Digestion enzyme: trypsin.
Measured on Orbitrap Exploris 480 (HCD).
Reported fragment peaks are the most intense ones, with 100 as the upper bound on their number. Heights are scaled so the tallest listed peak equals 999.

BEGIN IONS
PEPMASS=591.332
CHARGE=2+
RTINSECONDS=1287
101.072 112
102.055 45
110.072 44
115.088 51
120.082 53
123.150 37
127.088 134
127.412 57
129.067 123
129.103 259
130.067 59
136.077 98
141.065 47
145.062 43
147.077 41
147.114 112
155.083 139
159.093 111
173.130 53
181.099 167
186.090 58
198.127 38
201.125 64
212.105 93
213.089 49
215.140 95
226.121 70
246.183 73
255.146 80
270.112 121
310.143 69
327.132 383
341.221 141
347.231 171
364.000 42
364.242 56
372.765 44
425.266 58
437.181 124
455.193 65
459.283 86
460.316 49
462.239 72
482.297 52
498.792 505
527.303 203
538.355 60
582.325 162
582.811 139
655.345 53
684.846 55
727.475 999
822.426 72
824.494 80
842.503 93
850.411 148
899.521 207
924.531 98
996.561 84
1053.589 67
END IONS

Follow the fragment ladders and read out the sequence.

For precursor m/z 591.332 and charge 2+: neutral mass 1180.649 Da.

The y ladder begins at 19.018 (water plus a proton) and is read from the C-terminus:
y1 147.114: +128.096 = K
y2 246.183: +99.069 = V
y3 347.231: +101.048 = T
y4 460.316: +113.085 = L/I
y 727.475: +267.159 = unidentified residues
y 842.503: +115.028 = D
y 899.521: +57.018 = G
MH+ - last y ion: 282.14 = unidentified residues

b ions in order from the N-terminus, measured from a proton (1.007):
b 129.067: +128.060 = possibly Q, or A + G (order not shown)
b 186.090: +57.023 = G
b 455.193: +269.103 = unidentified residues

The complement of y 899.521 lies 97.05 from b 186.090: P

Putting the steps together: <gap 128.060>GPGD<gap 267.159>LTVK. This is not a full sequence. L stands for leucine or isoleucine, which have the same mass.

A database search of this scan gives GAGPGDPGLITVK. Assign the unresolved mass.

GA weighs 128.059, for the gap of 128.060.
PGL weighs 267.158, for the gap of 267.159.
Peptide mass: 1180.645 Da (calculated).

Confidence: very likely, 90%
Other candidates: GAGPGDPGLLTVK - long shot, 10%
Fragment annotation under the best match: 101.072 a2 | 127.088 int(GP-CO) | 129.067 b2 | 129.103 y1-H2O | 147.114 y1 | 155.083 int(GP) | 173.130 int(TV-CO) | 186.090 b3 | 201.125 int(TV) | 212.105 int(GPG) | 213.089 int(DP) | 215.140 int(IT) | 226.121 int(AGP) | 246.183 y2 | 270.112 int(PGD) | 327.132 int(GPGD) | 347.231 y3 | 364.242 y7(2+) | 437.181 b6-H2O | 455.193 b6 | 460.316 y4 | 482.297 int(PGLIT) | 498.792 y10(2+) | 527.303 y11(2+) | 582.325 precursor-H2O(2+) | 727.475 y7 | 824.494 y8-H2O | 842.503 y8 | 899.521 y9